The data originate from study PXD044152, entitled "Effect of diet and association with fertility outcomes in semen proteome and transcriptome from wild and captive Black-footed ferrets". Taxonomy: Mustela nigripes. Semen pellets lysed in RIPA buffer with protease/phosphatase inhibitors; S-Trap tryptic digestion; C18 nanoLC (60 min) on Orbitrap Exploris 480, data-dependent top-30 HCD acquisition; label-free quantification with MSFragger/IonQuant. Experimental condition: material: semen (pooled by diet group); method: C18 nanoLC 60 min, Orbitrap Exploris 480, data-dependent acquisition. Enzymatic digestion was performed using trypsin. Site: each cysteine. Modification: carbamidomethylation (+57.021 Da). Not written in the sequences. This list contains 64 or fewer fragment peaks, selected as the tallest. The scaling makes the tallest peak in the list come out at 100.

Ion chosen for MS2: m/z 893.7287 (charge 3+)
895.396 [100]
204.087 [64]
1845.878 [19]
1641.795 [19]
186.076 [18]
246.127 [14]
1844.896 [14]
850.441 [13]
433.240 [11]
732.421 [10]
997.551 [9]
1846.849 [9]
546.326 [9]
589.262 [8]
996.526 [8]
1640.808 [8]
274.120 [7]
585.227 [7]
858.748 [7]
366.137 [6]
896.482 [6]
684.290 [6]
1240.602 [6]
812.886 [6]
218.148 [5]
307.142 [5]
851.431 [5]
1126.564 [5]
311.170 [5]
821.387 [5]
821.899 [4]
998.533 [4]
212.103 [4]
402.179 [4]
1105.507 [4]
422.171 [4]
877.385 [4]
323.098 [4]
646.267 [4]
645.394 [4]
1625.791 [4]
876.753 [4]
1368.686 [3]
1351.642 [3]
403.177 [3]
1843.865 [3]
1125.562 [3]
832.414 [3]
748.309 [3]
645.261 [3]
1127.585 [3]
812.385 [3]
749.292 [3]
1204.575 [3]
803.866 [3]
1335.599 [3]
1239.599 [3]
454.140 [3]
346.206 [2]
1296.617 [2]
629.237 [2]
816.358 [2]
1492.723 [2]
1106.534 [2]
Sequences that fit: {"CLQNETYSVLSQAK carrying about 1038 Da of N-glycan of unsettled composition": 0.90}
Fragment matches: 218.148 [y2], 346.206 [y3], 433.240 [y4], 546.326 [y5], 645.394 [y6], 732.421 [y7], 996.526 [y9], 1125.562 [y10], 1239.599 [y11], 274.120 [b2], 402.179 [b3], 645.261 [b5], 246.127 [a2], 186.076 [ox HexNAc-H2O], 204.087 [ox HexNAc], 366.137 [ox HexHexNAc], 1640.808 [Y0], 1843.865 [Y1]